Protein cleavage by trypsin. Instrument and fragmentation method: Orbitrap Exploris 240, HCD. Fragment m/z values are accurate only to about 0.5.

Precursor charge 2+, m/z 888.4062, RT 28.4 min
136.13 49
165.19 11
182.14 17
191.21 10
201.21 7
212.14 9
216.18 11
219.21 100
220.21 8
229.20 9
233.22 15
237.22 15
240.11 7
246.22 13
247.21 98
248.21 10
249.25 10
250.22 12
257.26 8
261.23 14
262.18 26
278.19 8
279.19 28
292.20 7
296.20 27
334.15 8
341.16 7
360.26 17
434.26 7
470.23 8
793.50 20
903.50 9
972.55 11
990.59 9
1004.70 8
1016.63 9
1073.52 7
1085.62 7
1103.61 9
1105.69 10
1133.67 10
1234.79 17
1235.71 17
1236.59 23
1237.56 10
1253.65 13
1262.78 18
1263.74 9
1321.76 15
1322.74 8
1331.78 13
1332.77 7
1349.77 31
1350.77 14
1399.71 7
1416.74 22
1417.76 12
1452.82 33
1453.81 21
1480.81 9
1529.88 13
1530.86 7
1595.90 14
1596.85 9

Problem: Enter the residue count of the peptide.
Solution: The peptide is 14 residues long.

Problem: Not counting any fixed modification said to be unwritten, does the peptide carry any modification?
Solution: No, none to report.

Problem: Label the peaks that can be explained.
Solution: 182.14 -> y1, 296.20 -> y2, 1253.65 -> y10, 1416.74 -> y11, 1529.88 -> y12, 247.21 -> b2, 360.26 -> b3, 793.50 -> b6, 1004.70 -> b8, 1133.67 -> b9, 1262.78 -> b10, 1349.77 -> b11, 1480.81 -> b12, 278.19 -> y2-H2O, 279.19 -> y2-NH3, 1236.59 -> y10-NH3, 1399.71 -> y11-NH3, 229.20 -> b2-H2O, 1331.78 -> b11-H2O, 219.21 -> a2, 1105.69 -> a9, 1321.76 -> a11, 136.13 -> immonium Y, 1237.56 -> y10-NH3 isotope, 1263.74 -> b10 isotope, 1350.77 -> b11 isotope, 1417.76 -> y11 isotope, 1530.86 -> y12 isotope

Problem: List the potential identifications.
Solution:
1. VFIYNRPNEESMNY, probability 99%

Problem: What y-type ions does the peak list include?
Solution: y1, y2, y10, y11 and y12.

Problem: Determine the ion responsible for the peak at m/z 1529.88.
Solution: The ion at m/z 1529.88 is y12, corresponding to the last 12 residues (IYNRPNEESMNY), charge 1+.

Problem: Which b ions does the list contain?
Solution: b2, b3, b6, b8, b9, b10, b11 and b12.